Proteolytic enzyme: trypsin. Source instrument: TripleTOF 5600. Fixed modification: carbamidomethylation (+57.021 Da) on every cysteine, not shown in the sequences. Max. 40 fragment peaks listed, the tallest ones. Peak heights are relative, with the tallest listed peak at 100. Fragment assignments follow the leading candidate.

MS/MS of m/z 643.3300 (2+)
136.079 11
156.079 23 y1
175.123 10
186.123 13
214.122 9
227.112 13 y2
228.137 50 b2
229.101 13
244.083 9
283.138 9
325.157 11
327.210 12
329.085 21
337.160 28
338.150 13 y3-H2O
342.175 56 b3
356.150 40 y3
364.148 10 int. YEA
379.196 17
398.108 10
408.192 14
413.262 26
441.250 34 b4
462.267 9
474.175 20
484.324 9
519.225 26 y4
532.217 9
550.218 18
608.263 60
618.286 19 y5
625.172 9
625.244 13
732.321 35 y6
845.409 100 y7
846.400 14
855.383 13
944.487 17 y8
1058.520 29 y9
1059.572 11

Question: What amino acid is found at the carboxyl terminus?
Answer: Histidine (H).

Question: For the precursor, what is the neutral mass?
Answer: Mass (neutral) 1284.645 Da, computed as (m/z − 1.00728) × 2.

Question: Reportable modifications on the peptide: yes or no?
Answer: None.

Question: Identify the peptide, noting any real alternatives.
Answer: LNNVLNVYEAH
Confidence in the match: 0.99

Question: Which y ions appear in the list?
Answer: y1, y2, y3, y4, y5, y6, y7, y8 and y9.

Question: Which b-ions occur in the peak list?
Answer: b2, b3 and b4.

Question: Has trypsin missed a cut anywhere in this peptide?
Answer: No missed sites.